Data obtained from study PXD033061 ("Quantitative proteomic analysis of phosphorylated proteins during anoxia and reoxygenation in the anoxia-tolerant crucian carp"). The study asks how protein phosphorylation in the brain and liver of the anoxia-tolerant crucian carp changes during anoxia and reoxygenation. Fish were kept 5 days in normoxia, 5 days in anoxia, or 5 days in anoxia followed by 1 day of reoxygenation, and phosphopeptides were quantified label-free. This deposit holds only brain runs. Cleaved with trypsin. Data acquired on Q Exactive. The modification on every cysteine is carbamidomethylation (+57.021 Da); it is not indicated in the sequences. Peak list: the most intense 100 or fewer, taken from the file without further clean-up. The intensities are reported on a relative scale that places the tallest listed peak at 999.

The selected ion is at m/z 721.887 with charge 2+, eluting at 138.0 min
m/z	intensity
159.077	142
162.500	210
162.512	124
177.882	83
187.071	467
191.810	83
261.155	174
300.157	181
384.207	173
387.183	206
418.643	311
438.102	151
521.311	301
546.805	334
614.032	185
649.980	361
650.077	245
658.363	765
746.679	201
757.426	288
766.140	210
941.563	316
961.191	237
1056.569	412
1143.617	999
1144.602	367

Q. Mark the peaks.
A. y2 (261.155) | y4 (521.311) | y5 (658.363) | y6 (757.426) | y8 (941.563) | y9 (1056.569) | y10 (1143.617) | b2 (187.071) | b3 (300.157) | b4 (387.183) | a2 (159.077)

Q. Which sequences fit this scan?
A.
* DALSDLAVHFLNK, near certain, 99%